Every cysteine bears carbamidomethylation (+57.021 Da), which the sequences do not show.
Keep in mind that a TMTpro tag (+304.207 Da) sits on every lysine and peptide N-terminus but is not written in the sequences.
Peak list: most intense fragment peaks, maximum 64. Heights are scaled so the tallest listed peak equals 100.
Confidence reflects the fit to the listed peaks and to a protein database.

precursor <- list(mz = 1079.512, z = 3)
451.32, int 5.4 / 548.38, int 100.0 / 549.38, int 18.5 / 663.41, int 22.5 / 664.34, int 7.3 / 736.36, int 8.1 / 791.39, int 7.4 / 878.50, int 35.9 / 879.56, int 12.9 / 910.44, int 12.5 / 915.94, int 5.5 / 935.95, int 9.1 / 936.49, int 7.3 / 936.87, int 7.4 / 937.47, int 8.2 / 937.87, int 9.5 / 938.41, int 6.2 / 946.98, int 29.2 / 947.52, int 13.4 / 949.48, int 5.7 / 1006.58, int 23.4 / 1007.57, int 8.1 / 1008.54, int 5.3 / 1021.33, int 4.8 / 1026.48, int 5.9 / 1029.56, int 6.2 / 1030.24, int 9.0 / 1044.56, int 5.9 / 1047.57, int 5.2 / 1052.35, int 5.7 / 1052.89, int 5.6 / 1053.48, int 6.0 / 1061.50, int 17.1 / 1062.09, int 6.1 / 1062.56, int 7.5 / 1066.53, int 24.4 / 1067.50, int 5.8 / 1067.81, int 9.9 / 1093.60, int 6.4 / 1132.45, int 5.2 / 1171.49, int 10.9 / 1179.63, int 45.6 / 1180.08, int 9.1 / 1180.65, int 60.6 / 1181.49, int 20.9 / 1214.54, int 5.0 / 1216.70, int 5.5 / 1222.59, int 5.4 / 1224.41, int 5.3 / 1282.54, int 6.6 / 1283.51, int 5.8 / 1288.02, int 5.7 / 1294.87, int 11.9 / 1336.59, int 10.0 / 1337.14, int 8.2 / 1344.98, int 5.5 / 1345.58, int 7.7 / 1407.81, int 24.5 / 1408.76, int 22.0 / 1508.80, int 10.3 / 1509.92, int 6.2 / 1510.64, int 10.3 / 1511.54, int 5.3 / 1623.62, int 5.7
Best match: ATGSDSSGVIDLTM[Oxidation]DDEESGASQDPK
ID confidence: firm, 99%
Lower-ranked matches: -
Modified residues: oxidation on M14 | Formula: C119[13C]14H216N30[15N]4O56S | Theoretical neutral mass: 3235.5171 Da | Share of listed intensity explained: 53% | Observed mass: 3235.514 Da | Residues whose order the peaks leave open: A1-D5, G8-V9, D11-L12, M14-E17, G20-A21, S22-Q23
Assigned peaks: 451.32 [y1]; 548.38 [y2]; 663.41 [y3]; 878.50 [y5]; 1006.58 [y7]; 1093.60 [y8]; 1222.59 [y9]; 1029.56 [y16^2+]; 736.36 [b5]; 910.44 [b7]; 1066.53 [b9]; 1179.63 [b10]; 1407.81 [b12]; 1508.80 [b13]; 1180.08 [b21^2+]; 1214.54 [b22-18^2+]; 1171.49 [b21-18^2+ or b21-17^2+]; 549.38 [y2 isotope]; 664.34 [y3 isotope]; 879.56 [y5 isotope]; 1007.57 [y7 isotope]; 1067.50 [b9 isotope]; 1408.76 [b12 isotope]; 1509.92 [b13 isotope]

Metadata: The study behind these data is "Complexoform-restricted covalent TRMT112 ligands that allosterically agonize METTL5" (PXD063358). The sample comes from Homo sapiens. Recorded for this sample: strain: Ramos; material: cells; extract: streptavidin enrichment of probe-labelled proteins (protein-directed ABPP); method: TMT multiplex, MS3, Orbitrap; multiplexed conditions: DMSO or competitors FWG-1A, FWG-1B, FWG-2A, FWG-2B (50 µM, 3 h) followed by alkyne probes FWG-3A, FWG-3B, FWG-4A, FWG-4B (10 µM, 1 h); fraction: 03. enzyme=trypsin. Fragmentation mode: CID. MS2 resolution: low (0.5 m/z tolerance).